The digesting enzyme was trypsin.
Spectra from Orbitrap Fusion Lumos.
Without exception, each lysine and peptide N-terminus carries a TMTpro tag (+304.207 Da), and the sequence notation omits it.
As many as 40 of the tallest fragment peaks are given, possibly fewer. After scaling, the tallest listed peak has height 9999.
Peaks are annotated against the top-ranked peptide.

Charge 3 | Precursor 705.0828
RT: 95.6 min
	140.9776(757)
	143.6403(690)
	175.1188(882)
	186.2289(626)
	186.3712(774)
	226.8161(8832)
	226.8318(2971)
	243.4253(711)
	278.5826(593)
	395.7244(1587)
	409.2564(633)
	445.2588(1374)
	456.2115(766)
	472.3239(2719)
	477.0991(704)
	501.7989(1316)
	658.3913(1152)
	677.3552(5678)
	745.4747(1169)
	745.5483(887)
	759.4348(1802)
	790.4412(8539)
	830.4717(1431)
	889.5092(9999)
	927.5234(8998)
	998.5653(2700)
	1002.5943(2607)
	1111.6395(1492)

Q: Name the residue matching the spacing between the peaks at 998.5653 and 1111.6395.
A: The spacing comes out at 113.0742. That corresponds to leucine or isoleucine (L/I), residue mass 113.0841.

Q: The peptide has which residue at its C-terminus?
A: Arginine, written R.

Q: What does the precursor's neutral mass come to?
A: From (m/z − 1.00728) × 3 we get 2112.227 Da.

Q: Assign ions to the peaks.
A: 175.12 y1; 472.32 y4; 658.39 y6; 759.43 y7; 830.47 y8; 927.52 y9; 998.57 y10; 1111.64 y11; 677.36 b3; 790.44 b4; 889.51 b5; 1002.59 b6; 456.21 internal PATAD

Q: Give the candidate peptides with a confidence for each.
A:
#1 WADLVILAPATADLIAR (0.99)